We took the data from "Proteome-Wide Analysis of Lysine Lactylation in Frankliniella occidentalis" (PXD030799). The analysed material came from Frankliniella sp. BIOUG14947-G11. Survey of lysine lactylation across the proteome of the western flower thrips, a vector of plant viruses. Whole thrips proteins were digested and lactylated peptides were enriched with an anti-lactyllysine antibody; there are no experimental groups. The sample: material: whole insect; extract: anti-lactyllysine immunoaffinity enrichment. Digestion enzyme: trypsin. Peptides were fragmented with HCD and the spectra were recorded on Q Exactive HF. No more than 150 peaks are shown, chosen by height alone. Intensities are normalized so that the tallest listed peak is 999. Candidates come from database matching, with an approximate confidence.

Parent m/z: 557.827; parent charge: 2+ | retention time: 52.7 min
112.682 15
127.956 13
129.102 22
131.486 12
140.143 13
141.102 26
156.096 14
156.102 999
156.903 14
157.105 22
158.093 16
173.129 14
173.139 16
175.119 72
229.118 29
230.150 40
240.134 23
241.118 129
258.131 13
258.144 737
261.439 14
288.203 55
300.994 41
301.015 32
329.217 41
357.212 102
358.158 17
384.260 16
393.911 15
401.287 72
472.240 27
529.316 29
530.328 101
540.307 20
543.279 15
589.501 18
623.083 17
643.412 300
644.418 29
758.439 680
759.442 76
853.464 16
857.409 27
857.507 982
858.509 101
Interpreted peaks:
- 175.119: y1 +R
- 288.203: y2 +L
- 401.287: y3 +L
- 530.328: y4 +E
- 643.412: y5 +L
- 758.439: y6 +D
- 857.507: y7 +V
- 529.316: y8²⁺ +K(+72.02)
- 258.144: b2 +GK(+72.02)
- 357.212: b3 +V
- 472.240: b4 +D
- 158.093: y1-NH3
- 384.260: y3-NH3
- 240.134: b2-H2O
- 241.118: b2-NH3
- 230.150: a2
- 329.217: a3
- 229.118: int DL
- 358.158: int DLE
- 644.418: y5 iso1
- 759.442: y6 iso1
- 858.509: y7 iso1
Candidate sequences: {"GK(+72.02)VDLELLR": "probable, 90%"}
Formula: C49H87N13O16
Calculated monoisotopic mass: 1113.6394 Da
Share of listed intensity explained: 72%
Bonds covered: 8 of 8